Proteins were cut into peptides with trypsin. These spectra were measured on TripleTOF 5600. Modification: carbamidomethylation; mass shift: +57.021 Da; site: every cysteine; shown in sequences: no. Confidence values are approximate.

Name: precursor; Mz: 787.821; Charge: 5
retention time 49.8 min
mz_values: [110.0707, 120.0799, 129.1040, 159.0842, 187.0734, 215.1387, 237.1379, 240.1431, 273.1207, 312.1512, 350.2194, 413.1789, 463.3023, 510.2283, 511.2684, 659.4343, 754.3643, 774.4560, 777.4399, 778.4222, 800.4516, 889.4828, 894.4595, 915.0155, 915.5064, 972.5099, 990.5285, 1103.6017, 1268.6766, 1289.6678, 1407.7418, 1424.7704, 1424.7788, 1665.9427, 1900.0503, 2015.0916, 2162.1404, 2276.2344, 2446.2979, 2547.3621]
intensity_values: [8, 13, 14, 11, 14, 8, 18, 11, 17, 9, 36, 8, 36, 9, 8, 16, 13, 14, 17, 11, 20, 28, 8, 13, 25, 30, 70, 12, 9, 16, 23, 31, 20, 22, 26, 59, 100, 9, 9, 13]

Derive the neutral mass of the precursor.
Evaluating 5 × (m/z − 1.00728) gives 3934.069 Da.

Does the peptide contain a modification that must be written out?
Negative.

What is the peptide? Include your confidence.
VHILPVDDTIEGVTGNLFDAYLKPYFLEAYRPLR
How sure: very high

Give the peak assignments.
{"H immonium": 110.0707, "F immonium": 120.0799, "int(EG)": 187.0734, "int(TI)": 215.1387, "b2": 237.1379, "int(TGN)": 273.1207, "b3": 350.2194, "b4": 463.3023, "b6": 659.4343, "b7": 774.4560, "b8": 889.4828, "y14(2+)": 915.0155, "b9-18": 972.5099, "b9": 990.5285, "b10": 1103.6017, "b12": 1289.6678, "y11-17": 1407.7418, "y11": 1424.7704, "y13": 1665.9427, "y15": 1900.0503, "y16": 2015.0916, "y17": 2162.1404, "y20": 2446.2979, "y21": 2547.3621}

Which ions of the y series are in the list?
y11, y13, y14, y15, y16, y17, y20 and y21.